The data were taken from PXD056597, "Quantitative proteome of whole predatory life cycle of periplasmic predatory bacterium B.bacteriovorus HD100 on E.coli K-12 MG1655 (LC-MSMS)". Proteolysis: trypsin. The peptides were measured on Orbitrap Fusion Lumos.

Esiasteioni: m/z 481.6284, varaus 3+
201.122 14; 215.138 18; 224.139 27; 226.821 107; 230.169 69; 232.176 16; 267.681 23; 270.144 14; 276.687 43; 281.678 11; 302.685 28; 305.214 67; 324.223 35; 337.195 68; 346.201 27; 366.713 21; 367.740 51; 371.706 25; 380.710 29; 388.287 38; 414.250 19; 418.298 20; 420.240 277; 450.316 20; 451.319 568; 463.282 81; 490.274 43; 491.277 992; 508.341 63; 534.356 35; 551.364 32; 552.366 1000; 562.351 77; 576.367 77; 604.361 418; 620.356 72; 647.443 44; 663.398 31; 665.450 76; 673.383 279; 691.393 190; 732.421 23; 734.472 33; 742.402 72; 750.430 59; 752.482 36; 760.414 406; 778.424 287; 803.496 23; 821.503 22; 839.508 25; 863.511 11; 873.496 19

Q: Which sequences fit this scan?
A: (tmtpro)-DALSSLTK(tmtpro)
Confidence: 99%
Next best: none in contention

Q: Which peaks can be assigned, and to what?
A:
m/z 201.122: int LS
m/z 215.138: int LT
m/z 267.681: y(2)-H2O^2+
m/z 276.687: y(2)^2+
m/z 305.214: cleaved tag
m/z 324.223: y(3)-H2O^2+
m/z 367.740: y(4)-H2O^2+
m/z 420.240: b(1)
m/z 451.319: y(1)
m/z 463.282: a(2)
m/z 491.277: b(2)
m/z 534.356: y(2)-H2O
m/z 552.366: y(2)
m/z 576.367: a(3)
m/z 604.361: b(3)
m/z 647.443: y(3)-H2O
m/z 663.398: a(4)
m/z 665.450: y(3)
m/z 673.383: b(4)-H2O
m/z 691.393: b(4)
m/z 734.472: y(4)-H2O
m/z 750.430: a(5)
m/z 752.482: y(4)
m/z 760.414: b(5)-H2O
m/z 778.424: b(5)
m/z 821.503: y(5)-H2O
m/z 839.508: y(5)
m/z 873.496: b(6)-H2O

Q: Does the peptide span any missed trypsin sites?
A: There are none.

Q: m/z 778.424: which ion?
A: It is b(5) at m/z 778.424: the first 5 residues (DALSS), charge 1+.

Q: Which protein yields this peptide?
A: oxoglutarate dehydrogenase (succinyl-transferring) (sucA, Q6MJP2), residues 162 to 169.

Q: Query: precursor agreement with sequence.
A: Referenced to the computed m/z of 481.6285, the error is -0.3 ppm.